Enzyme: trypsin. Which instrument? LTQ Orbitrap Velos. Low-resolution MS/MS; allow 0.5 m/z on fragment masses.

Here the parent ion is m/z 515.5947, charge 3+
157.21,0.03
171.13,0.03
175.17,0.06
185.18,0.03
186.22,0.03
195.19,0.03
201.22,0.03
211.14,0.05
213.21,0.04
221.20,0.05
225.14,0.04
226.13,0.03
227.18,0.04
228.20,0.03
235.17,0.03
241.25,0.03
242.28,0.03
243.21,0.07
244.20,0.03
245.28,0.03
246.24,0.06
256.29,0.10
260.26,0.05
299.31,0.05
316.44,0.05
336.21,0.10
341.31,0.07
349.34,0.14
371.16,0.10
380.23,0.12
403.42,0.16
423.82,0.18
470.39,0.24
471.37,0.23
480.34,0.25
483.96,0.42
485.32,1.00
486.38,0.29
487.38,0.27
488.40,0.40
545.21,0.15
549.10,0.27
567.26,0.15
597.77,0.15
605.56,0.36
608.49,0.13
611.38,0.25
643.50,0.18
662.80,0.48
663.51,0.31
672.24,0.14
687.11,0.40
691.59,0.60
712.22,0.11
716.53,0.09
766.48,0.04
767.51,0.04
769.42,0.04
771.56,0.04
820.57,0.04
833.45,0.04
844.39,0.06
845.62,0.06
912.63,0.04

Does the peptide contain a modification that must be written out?
None to report.

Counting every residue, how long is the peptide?
Residues: 13.

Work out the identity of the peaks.
221.20 b2
336.21 b3
349.34 y3
549.10 y9^2
605.56 y10^2
611.38 y5
662.80 y11^2
691.59 y12^2
712.22 y6
833.45 b7

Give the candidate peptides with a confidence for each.
YGDIDRITVYSSR
Certainty: firm, 99%
Other possibilities: n/a

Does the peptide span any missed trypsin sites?
Count: 1. Location: after R6.

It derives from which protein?
Flowering time control protein FPA (FPA, Q8LPQ9), residues 41 to 53; it is shared, with other genes numbering 5.